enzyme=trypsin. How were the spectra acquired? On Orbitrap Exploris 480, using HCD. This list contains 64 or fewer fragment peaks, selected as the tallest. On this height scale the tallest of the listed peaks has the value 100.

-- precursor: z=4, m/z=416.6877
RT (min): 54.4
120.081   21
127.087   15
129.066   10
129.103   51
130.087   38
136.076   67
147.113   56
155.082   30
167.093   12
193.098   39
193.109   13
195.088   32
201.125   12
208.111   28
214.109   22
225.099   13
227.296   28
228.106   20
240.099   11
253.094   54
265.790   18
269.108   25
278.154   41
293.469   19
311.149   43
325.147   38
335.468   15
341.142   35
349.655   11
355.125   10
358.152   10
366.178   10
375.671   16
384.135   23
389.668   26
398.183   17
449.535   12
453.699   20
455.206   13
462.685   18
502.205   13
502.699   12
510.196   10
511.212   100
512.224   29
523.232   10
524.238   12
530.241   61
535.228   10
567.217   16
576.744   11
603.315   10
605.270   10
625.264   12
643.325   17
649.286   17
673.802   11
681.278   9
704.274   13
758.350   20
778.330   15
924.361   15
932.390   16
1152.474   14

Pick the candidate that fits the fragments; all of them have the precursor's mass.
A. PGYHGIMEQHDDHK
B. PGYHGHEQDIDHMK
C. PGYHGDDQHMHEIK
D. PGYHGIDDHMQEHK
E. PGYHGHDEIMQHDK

B, i.e. PGYHGHEQDIDHMK. Compare the matched b and y ions: 8 for A, 21 for B, 8 for C, 8 for D and 10 for E.

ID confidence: confident, 99%
Explained peaks: {"127.087": "a2", "129.103": "y1-H2O", "130.087": "y1-NH3", "136.076": "immonium Y", "147.113": "y1", "155.082": "b2", "167.093": "internal-HG-CO", "195.088": "internal-HG", "208.111": "y3(2+)", "225.099": "internal-DH-CO", "228.106": "b4(2+)", "253.094": "internal-DH", "269.108": "internal-HM", "278.154": "y2", "325.147": "b6(2+)", "341.142": "b9(3+)", "358.152": "internal-GYH", "366.178": "internal-IDH", "384.135": "internal-DHM", "389.668": "b7(2+)", "398.183": "y3-NH3", "449.535": "y11(3+)", "453.699": "b8(2+)", "455.206": "b4", "502.205": "b9-H2O(2+)", "502.699": "b9-NH3(2+)", "510.196": "internal-HEQD", "511.212": "b9(2+)", "512.224": "b5", "530.241": "y4", "605.270": "y10(2+)", "625.264": "b11(2+)", "643.325": "y5", "649.286": "b6", "673.802": "y11(2+)", "758.350": "y6", "778.330": "b7"}